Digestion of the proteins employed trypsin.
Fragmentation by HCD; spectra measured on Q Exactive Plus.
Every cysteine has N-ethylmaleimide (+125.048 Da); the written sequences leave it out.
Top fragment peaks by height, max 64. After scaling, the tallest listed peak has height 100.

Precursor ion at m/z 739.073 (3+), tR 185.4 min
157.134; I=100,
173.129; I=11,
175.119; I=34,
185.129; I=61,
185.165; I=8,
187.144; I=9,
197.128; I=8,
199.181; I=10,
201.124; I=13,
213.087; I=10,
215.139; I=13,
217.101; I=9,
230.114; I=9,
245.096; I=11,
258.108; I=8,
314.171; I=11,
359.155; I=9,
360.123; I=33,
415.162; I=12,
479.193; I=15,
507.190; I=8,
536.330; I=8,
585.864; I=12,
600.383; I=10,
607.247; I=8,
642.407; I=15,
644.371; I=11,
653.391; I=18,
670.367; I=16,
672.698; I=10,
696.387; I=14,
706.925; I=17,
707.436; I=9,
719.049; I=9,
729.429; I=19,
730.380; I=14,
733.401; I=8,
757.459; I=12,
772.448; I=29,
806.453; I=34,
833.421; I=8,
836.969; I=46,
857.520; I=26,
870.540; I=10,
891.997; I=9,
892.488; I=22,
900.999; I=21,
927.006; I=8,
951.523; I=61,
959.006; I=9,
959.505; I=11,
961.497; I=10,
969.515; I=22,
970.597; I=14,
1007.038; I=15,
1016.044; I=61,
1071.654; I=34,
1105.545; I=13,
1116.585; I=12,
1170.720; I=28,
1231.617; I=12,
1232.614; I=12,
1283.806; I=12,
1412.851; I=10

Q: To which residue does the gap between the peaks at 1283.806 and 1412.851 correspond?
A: The match is glutamate (E): gap 129.045, residue mass 129.043.

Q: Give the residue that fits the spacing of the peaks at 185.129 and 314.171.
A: Peak-to-peak difference 129.042; matches glutamate (E), residue mass 129.043.

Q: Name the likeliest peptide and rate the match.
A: ALETQEMEIVTLKEQLAIR [99%]

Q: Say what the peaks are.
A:
a2	157.134
int VT-CO	173.129
y1	175.119
b2	185.129
int TL-CO	187.144
int TL-H2O	197.128
int VT	201.124
int TL	215.139
int TQ	230.114
int QE	258.108
b3	314.171
int ETQ	359.155
y9^2	536.330
y10^2	585.864
y5	600.383
y11^2	642.407
y12^2	706.925
y6	729.429
parent-NH3^3	733.401
y13^2	772.448
y14^2	836.969
y7	857.520
y15-H2O^2	891.997
y15-NH3^2	892.488
y15^2	900.999
y16^2	951.523
y8	970.597
y17-H2O^2	1007.038
y17^2	1016.044
y9	1071.654
y10	1170.720
y11	1283.806
y12	1412.851

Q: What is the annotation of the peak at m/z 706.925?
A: The peak at m/z 706.925 belongs to y12^2, i.e. the last 12 residues (EIVTLKEQLAIR), charge 2+.